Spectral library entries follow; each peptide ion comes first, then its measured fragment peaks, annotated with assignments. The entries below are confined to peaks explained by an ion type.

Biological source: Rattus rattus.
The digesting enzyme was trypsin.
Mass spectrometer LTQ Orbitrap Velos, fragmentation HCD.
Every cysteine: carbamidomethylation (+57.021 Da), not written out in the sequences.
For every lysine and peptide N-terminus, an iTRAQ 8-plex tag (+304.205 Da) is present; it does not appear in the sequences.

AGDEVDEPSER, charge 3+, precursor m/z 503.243
102.0551 19 immonium E
175.1191 29 y1
217.0821 11 internal SE
244.6269 14 y4^2
245.0770 15 internal DE
376.2470 35 b1
391.1932 12 y3
433.2665 13 b2
471.2192 14 y4-NH3
488.2462 100 y4
548.2950 71 b3
599.2789 13 y5-H2O
617.2888 35 y5
649.3426 17 a4
677.3375 77 b4
732.3161 63 y6
776.4070 13 b5
891.4338 14 b6
Probability correct: 99%

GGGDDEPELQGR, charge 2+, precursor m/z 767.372
112.0872 13 immonium R-NH3
158.0927 29 y1-NH3
175.1190 50 y1
232.1404 20 y2
340.1872 21 internal PEL
360.1994 14 y3
362.2313 29 b1
468.2449 15 internal PELQ
473.2835 53 y4
591.3008 20 b4
682.3527 14 y6-NH3
699.3789 100 y6
706.3279 44 b5
810.4121 18 y7-H2O
828.4213 45 y7
835.3720 33 b6
943.4481 20 y8
Probability correct: 99%

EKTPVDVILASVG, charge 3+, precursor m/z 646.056
159.1127 9 internal SV-CO
175.1102 5 y2
187.1081 6 internal SV
312.1552 11 internal PVD
433.7785 7 b2^2
434.2505 12 b1
475.2957 5 b3-H2O^2
484.3025 23 b3^2
582.3658 5 b5^2
582.8647 6 b5^2+i
639.8766 100 b6^2
689.4108 21 b7^2
689.9122 22 b7^2+i
745.9588 6 b8^2
Probability correct: 99%

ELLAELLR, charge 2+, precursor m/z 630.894
102.0552 13 immonium E
112.0872 10 immonium R-NH3
158.0926 33 y1-NH3
175.1193 100 y1
271.1769 27 y2-NH3
288.2036 11 y2
298.2126 11 internal LLA
314.1715 39 internal LAE
338.2079 17 internal ELL-H2O
356.2181 14 internal ELL
401.2875 17 y3
427.2560 10 internal LLAE
434.2531 80 b1
519.3433 11 a2
547.3373 45 b2
601.3683 8 y5
660.4211 19 b3
Probability correct: 99%

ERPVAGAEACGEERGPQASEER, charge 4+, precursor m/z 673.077
102.0548 23 immonium E
112.0870 14 immonium R-NH3
175.1190 79 y1
295.6805 33 b2^2
304.1616 100 y2
335.6930 15 b3-NH3^2
434.2516 28 b1
457.7705 16 b6^2
493.2887 24 b7^2
515.2568 24 y9^2
557.8092 80 b8^2
573.3265 38 b2-NH3
579.7779 47 y10^2
591.2746 19 y5
593.3282 38 b9^2
606.3004 18 b14^3
668.8239 16 precursor-NH3^4
700.3460 23 b17^3
701.8554 15 b11^2
724.0247 17 b18^3
766.3746 19 b12^2
788.3440 35 y14^2
796.0425 23 b20^3
816.3857 19 y7
873.4064 47 y8
916.8963 26 y17^2
952.4131 32 y18^2
1050.4767 36 y20^2
1114.6155 15 b8
Probability correct: 99%